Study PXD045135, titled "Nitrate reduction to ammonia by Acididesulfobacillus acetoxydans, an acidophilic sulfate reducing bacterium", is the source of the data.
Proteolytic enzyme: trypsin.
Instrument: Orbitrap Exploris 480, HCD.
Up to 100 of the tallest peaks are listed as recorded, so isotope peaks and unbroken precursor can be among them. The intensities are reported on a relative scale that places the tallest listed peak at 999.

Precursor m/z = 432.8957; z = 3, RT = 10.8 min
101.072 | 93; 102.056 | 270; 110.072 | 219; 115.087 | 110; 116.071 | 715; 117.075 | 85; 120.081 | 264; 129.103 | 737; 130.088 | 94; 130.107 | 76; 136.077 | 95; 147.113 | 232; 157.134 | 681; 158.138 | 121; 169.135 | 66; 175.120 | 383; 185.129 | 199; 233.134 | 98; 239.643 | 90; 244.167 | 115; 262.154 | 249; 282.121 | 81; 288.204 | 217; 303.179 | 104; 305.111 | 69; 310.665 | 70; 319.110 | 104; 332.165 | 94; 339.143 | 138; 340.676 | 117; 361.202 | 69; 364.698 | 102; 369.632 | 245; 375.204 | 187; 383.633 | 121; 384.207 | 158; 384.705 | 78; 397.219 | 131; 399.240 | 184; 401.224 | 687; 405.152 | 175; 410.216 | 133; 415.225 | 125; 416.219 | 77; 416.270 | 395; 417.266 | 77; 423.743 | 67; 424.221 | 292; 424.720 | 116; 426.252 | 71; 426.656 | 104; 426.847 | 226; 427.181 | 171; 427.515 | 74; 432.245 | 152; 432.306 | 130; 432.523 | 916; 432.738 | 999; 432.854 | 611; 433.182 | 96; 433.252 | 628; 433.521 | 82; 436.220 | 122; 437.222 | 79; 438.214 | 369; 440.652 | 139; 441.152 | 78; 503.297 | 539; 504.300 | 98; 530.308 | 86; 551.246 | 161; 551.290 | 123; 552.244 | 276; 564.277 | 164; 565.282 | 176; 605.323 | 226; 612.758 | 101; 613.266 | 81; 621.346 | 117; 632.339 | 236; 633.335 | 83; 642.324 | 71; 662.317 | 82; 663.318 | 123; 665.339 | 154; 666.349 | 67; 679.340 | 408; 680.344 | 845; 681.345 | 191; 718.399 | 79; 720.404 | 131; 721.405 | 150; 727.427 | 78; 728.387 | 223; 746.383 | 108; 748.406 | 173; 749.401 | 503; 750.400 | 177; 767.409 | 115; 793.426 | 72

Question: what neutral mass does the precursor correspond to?
First m/z − 1.00728, then × 3: 1295.665 Da.

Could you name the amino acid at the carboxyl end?
The residue is arginine (R).

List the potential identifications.
SGHGVLNESQIR [99%]

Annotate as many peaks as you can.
{"101.072": "immonium Q", "102.056": "immonium E", "110.072": "immonium H", "175.120": "y_1", "282.121": "b_3", "288.204": "y_2", "339.143": "b_4", "399.240": "y_3-NH3", "410.216": "a_5", "438.214": "b_5", "503.297": "y_4", "504.300": "y_4 13C", "551.290": "b_6", "605.323": "y_11²⁺", "632.339": "y_5", "665.339": "b_7", "746.383": "y_6"}